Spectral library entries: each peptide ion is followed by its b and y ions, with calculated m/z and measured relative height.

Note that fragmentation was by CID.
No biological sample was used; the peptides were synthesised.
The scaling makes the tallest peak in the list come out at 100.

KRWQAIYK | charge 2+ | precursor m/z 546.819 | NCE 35
{783.462, 100} (b6)
{482.772, 52} (y7(2+))
{946.526, 52} (b7)
{310.176, 48} (y2)
{473.767, 26} (b7(2+))
{670.378, 16} (b5)
{964.536, 16} (y7)
{808.435, 13} (y6)
{392.235, 13} (b6(2+))
{599.341, 10} (b4)
{494.297, 9} (y4)
{285.203, 7} (b2)
{423.260, 7} (y3)
{471.283, 3} (b3)
{622.356, 2} (y5)
{335.693, 1} (b5(2+))
{300.174, 1} (b4(2+))
{311.682, 1} (y5(2+))

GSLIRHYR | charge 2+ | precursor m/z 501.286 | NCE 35
{827.452, 100} (b7)
{475.241, 97} (y3)
{175.119, 69} (y1)
{527.330, 48} (b5)
{472.775, 45} (y7(2+))
{338.182, 37} (y2)
{664.389, 34} (b6)
{429.259, 26} (y6(2+))
{414.230, 25} (b7(2+))
{371.229, 23} (b4)
{258.145, 18} (b3)
{372.717, 17} (y5(2+))
{631.342, 13} (y4)
{857.510, 8} (y6)
{316.175, 7} (y4(2+))
{332.698, 5} (b6(2+))
{744.426, 5} (y5)
{264.169, 1} (b5(2+))
{145.061, 1} (b2)

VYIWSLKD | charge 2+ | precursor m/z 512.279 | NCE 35
{761.419, 100} (y6)
{762.419, 55} (b6)
{648.335, 47} (y5)
{263.139, 44} (b2)
{445.760, 23} (b7(2+))
{462.256, 16} (y4)
{649.334, 15} (b5)
{376.223, 15} (b3)
{890.513, 11} (b7)
{562.302, 9} (b4)
{924.483, 7} (y7)
{381.213, 6} (y6(2+))
{262.140, 5} (y2)
{375.224, 3} (y3)
{324.671, 1} (y5(2+))

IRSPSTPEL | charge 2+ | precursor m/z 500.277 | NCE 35
{642.357, 100} (b6)
{358.197, 82} (y3)
{434.730, 56} (b8(2+))
{643.330, 31} (y6)
{443.735, 20} (y8(2+))
{868.452, 17} (b8)
{730.362, 11} (y7)
{270.192, 9} (b2)
{370.208, 5} (b7(2+))
{541.309, 5} (b5)
{357.224, 4} (b3)
{459.245, 4} (y4)
{271.158, 1} (b5(2+))
{886.463, 1} (y8)
{261.145, 1} (y2)
{739.410, 1} (b7)
{454.277, 1} (b4)
{546.277, 1} (y5)
{321.682, 1} (b6(2+))
{132.102, 1} (y1)

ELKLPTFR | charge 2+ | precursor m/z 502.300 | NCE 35
{520.288, 100} (y4)
{437.779, 56} (y7(2+))
{633.372, 34} (y5)
{381.237, 26} (y6(2+))
{484.313, 23} (b4)
{761.467, 11} (y6)
{371.229, 6} (b3)
{243.134, 3} (b2)
{175.119, 2} (y1)
{423.235, 1} (y3)
{322.187, 1} (y2)
{874.551, 1} (y7)
{829.482, 1} (b7)
{317.190, 1} (y5(2+))
{415.245, 1} (b7(2+))

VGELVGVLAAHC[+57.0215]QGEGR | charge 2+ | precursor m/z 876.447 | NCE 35
{1098.511, 100} (y10)
{985.427, 91} (y9)
{1254.601, 80} (y12)
{843.353, 79} (y7)
{914.390, 76} (y8)
{706.294, 37} (y6)
{733.880, 21} (y14(2+))
{1046.599, 17} (b11)
{1197.579, 16} (y11)
{627.804, 16} (y12(2+))
{555.314, 13} (b6)
{677.338, 13} (y13(2+))
{654.382, 12} (b7)
{1353.669, 12} (y13)
{399.224, 11} (b4)
{838.503, 10} (b9)
{1520.753, 10} (b15)
{767.466, 9} (b8)
{826.912, 7} (y16(2+))
{1334.688, 7} (b13)
{909.540, 7} (b10)
{546.263, 7} (y5)
{1206.630, 7} (b12)
{418.204, 6} (y4)
{498.292, 6} (b5)
{798.402, 6} (y15(2+))
{286.140, 3} (b3)
{789.391, 3} (b16(2+))
{549.759, 3} (y10(2+))
{1577.774, 3} (b16)
{599.293, 3} (y11(2+))
{493.217, 2} (y9(2+))
{457.698, 2} (y8(2+))
{1391.710, 2} (b14)
{361.183, 1} (y3)
{696.359, 1} (b14(2+))
{1466.753, 1} (y14)
{1595.796, 1} (y15)
{667.848, 1} (b13(2+))

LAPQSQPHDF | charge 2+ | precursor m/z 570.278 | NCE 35
{478.217, 100} (y8(2+))
{515.225, 6} (y4)
{487.738, 4} (b9(2+))
{625.330, 4} (b6)
{955.427, 3} (y8)
{497.272, 2} (b5)
{974.469, 2} (b9)
{730.315, 2} (y6)
{513.736, 1} (y9(2+))
{643.283, 1} (y5)
{166.086, 1} (y1)
{185.128, 1} (b2)
{430.225, 1} (b8(2+))
{410.240, 1} (b4)
{281.113, 1} (y2)
{322.145, 1} (y5(2+))
{858.374, 1} (y7)
{859.442, 1} (b8)
{418.172, 1} (y3)
{722.383, 1} (b7)
{282.181, 1} (b3)
{429.691, 1} (y7(2+))
{1026.464, 1} (y9)

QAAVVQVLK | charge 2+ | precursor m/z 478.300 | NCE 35
{469.277, 100} (b5)
{586.392, 22} (y5)
{487.324, 6} (y4)
{756.498, 2} (y7)
{685.461, 2} (y6)
{378.753, 1} (y7(2+))
{200.103, 1} (b2)
{359.265, 1} (y3)
{260.197, 1} (y2)
{370.208, 1} (b4)
{271.140, 1} (b3)
{147.113, 1} (y1)
{343.234, 1} (y6(2+))
{809.488, 1} (b8)
{827.535, 1} (y8)
{696.404, 1} (b7)
{597.336, 1} (b6)
{414.271, 1} (y8(2+))
{244.166, 1} (y4(2+))

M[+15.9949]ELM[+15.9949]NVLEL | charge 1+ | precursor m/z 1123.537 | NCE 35
{992.443, 100} (b8)
{750.316, 77} (b6)
{863.400, 56} (b7)
{651.248, 10} (b5)
{537.205, 8} (b4)
{847.459, 8} (y7)
{734.375, 8} (y6)
{390.169, 5} (b3)
{587.340, 5} (y5)
{473.297, 2} (y4)
{976.502, 1} (y8)
{374.229, 1} (y3)

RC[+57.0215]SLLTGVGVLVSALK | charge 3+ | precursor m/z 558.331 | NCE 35
{763.940, 100} (b15(2+))
{786.508, 100} (y8)
{522.287, 87} (b10(2+))
{522.327, 87} (y11(2+))
{517.255, 83} (b4)
{517.334, 83} (y5)
{630.339, 70} (b5)
{630.419, 70} (y6)
{444.242, 65} (b8(2+))
{578.829, 64} (b11(2+))
{578.869, 64} (y12(2+))
{472.753, 59} (b9(2+))
{628.363, 52} (b12(2+))
{418.266, 47} (y4)
{788.408, 36} (b7)
{729.487, 31} (y7)
{331.234, 31} (y3)
{707.398, 16} (b14(2+))
{731.387, 14} (b6)
{944.498, 14} (b9)
{394.708, 13} (b7(2+))
{471.803, 13} (y10(2+))
{887.477, 11} (b8)
{443.292, 8} (y9(2+))
{260.197, 7} (y2)
{1043.567, 7} (b10)
{1043.646, 7} (y11)
{885.577, 7} (y9)
{366.197, 6} (b6(2+))
{365.247, 5} (y7(2+))
{942.598, 5} (y10)
{393.758, 4} (y8(2+))
{635.411, 3} (y13(2+))
{315.673, 3} (b5(2+))
{315.713, 3} (y6(2+))
{758.942, 2} (y15(2+))
{1156.651, 1} (b11)
{1156.730, 1} (y12)
{317.139, 1} (b2)
{259.131, 1} (b4(2+))
{259.171, 1} (y5(2+))
{404.171, 1} (b3)
{202.589, 1} (b3(2+))
{159.073, 1} (b2(2+))

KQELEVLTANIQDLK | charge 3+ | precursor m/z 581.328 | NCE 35
{730.409, 100} (y6)
{727.398, 78} (b6)
{471.269, 78} (b8(2+))
{798.436, 76} (b14(2+))
{503.282, 70} (y4)
{620.351, 59} (b11(2+))
{902.494, 54} (y8)
{451.751, 47} (y8(2+))
{801.446, 45} (y7)
{840.483, 44} (b7)
{375.224, 44} (y3)
{684.380, 39} (b12(2+))
{420.745, 34} (b7(2+))
{563.809, 34} (b10(2+))
{628.330, 33} (b5)
{499.287, 31} (b4)
{260.197, 28} (y2)
{616.366, 28} (y5)
{508.293, 27} (y9(2+))
{741.894, 27} (b13(2+))
{506.787, 23} (b9(2+))
{401.227, 14} (y7(2+))
{941.530, 11} (b8)
{364.203, 9} (b6(2+))
{557.827, 7} (y10(2+))
{1012.567, 6} (b9)
{365.708, 5} (y6(2+))
{1015.578, 5} (y9)
{1126.610, 3} (b10)
{807.441, 3} (y14(2+))
{386.203, 2} (b3)
{314.669, 2} (b5(2+))
{308.687, 1} (y5(2+))
{743.412, 1} (y13(2+))
{678.890, 1} (y12(2+))
{257.161, 1} (b2)
{1239.694, 1} (b11)
{1114.647, 1} (y10)
{250.147, 1} (b4(2+))
{252.145, 1} (y4(2+))
{193.605, 1} (b3(2+))

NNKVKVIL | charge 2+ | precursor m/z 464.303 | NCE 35
{456.257, 100} (b4)
{398.756, 44} (b7(2+))
{571.418, 25} (y5)
{407.281, 21} (y7(2+))
{683.420, 18} (b6)
{699.513, 17} (y6)
{245.186, 15} (y2)
{229.093, 10} (b2)
{796.504, 9} (b7)
{472.349, 7} (y4)
{584.352, 6} (b5)
{342.214, 6} (b6(2+))
{357.188, 5} (b3)
{350.260, 3} (y6(2+))
{344.254, 1} (y3)
{813.556, 1} (y7)
{132.102, 1} (y1)
{292.679, 1} (b5(2+))
{286.213, 1} (y5(2+))